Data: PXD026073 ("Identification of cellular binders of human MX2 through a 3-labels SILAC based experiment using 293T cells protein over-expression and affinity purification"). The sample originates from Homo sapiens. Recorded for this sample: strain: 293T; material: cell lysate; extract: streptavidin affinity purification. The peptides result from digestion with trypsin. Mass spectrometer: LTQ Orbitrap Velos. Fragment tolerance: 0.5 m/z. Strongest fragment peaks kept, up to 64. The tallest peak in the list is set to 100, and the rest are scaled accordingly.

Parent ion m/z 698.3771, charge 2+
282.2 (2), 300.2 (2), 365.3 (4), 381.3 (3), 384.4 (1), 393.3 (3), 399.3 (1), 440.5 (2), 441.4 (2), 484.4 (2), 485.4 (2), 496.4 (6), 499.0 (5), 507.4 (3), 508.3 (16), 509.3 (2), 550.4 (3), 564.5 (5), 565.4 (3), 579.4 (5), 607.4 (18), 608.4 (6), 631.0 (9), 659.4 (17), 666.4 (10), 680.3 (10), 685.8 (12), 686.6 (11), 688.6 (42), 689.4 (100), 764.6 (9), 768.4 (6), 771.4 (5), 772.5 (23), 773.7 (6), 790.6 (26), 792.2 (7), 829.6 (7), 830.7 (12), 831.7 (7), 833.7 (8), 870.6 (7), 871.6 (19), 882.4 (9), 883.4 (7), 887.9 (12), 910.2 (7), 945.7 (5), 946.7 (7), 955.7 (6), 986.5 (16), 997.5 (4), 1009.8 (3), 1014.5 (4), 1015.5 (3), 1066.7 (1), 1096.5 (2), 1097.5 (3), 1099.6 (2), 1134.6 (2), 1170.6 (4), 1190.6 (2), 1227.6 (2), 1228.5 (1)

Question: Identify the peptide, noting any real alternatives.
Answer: {"QPALDVLYDVMK[Label:2H(4)]": "99%"}

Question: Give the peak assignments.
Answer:
282.2 → y2
381.3 → y3
393.3 → b4-NH3
496.4 → y4
507.4 → b5-H2O
508.3 → b5-NH3
509.3 → b5-NH3 M+1
550.4 → y9 2+
607.4 → b6-NH3
608.4 → b6-NH3 M+1
659.4 → y5
689.4 → precursor-H2O 2+
772.5 → y6
871.6 → y7
882.4 → b8-H2O
986.5 → y8
997.5 → b9-H2O
1097.5 → b10-NH3
1099.6 → y9
1170.6 → y10

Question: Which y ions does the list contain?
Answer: y2, y3, y4, y5, y6, y7, y8, y9 and y10.

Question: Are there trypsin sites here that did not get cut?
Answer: No, none.

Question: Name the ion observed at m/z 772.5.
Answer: The ion y6 accounts for m/z 772.5: the last 6 residues (LYDVMK), charge 1+.